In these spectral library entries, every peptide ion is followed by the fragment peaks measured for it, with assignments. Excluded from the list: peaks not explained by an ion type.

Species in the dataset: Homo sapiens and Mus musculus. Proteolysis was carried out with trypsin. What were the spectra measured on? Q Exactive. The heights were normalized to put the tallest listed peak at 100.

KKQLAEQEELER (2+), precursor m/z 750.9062
112.087, 5 (immonium R-NH3)
158.093, 9 (y(1)-NH3)
175.119, 100 (y(1))
257.197, 17 (b(2))
385.254, 9 (b(3))
417.245, 5 (y(3))
546.289, 4 (y(4))
569.371, 5 (b(5))
613.810, 5 (y(10)-H2O^2+)
675.334, 8 (y(5))
686.869, 21 (y(11)^2+)
803.377, 9 (y(6))
932.437, 14 (y(7))
1003.467, 28 (y(8))
1116.553, 29 (y(9))
1226.599, 5 (y(10)-H2O)
1227.578, 10 (y(10)-NH3)
1244.611, 36 (y(10))
1372.692, 8 (y(11))
P(correct): 0.99

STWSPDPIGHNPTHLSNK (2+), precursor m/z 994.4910
147.113, 15 (y(1))
159.091, 75 (immonium W)
189.087, 18 (b(2))
213.087, 13 (int. PD)
261.156, 28 (y(2))
274.117, 28 (int. WS)
348.188, 59 (y(3))
357.155, 49 (b(3)-H2O)
375.165, 32 (b(3))
444.187, 26 (b(4)-H2O)
461.275, 34 (y(4))
462.199, 48 (b(4))
598.330, 22 (y(5))
649.340, 13 (y(12)-NH3^2+)
657.850, 80 (y(12)^2+)
674.277, 12 (b(6))
763.888, 100 (y(14)^2+)
796.430, 59 (y(7))
807.403, 64 (y(15)^2+)
820.893, 16 (b(15)^2+)
900.448, 38 (y(16)^2+)
910.475, 40 (y(8))
912.426, 18 (b(17)-H2O^2+)
921.435, 20 (b(17)^2+)
985.482, 60 (p-H2O^2+)
1047.534, 20 (y(9))
1104.557, 45 (y(10))
1192.544, 36 (b(11))
1314.695, 94 (y(12))
1390.625, 13 (b(13))
1429.716, 15 (y(13))
1509.730, 18 (y(14)-NH3)
1526.781, 74 (y(14))
1640.777, 23 (b(15))
P(correct): 0.90

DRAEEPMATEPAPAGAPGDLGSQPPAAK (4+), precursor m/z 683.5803
213.087, 5 (int. TE-H2O)
216.097, 6 (int. SQ)
218.150, 6 (y(2))
226.118, 26 (int. QP)
231.097, 6 (int. TE)
266.150, 7 (int. PAP)
270.108, 34 (int. PGD)
297.155, 37 (int. APAG)
337.186, 14 (int. PAPA)
349.659, 17 (b(6)^2+)
386.240, 12 (y(4))
394.209, 8 (int. QPPA)
450.697, 12 (b(8)^2+)
472.215, 7 (b(4))
483.292, 100 (y(5))
492.215, 18 (b(9)-H2O^2+)
501.220, 6 (b(9)^2+)
556.737, 12 (b(10)-H2O^2+)
560.294, 5 (y(12)-H2O^2+)
569.298, 26 (y(12)^2+)
601.257, 39 (b(5))
611.353, 6 (y(6))
640.780, 8 (b(12)-H2O^2+)
717.373, 24 (y(16)^2+)
755.404, 47 (y(8))
829.349, 30 (b(7))
868.491, 8 (y(9))
872.394, 7 (a(8))
900.387, 27 (b(8))
1001.434, 11 (b(9))
1040.540, 9 (y(11))
1102.483, 9 (a(10))
1130.478, 43 (b(10))
1137.590, 42 (y(12))
1265.648, 6 (y(14))
1270.574, 5 (a(12))
1298.566, 20 (b(12))
P(correct): 0.99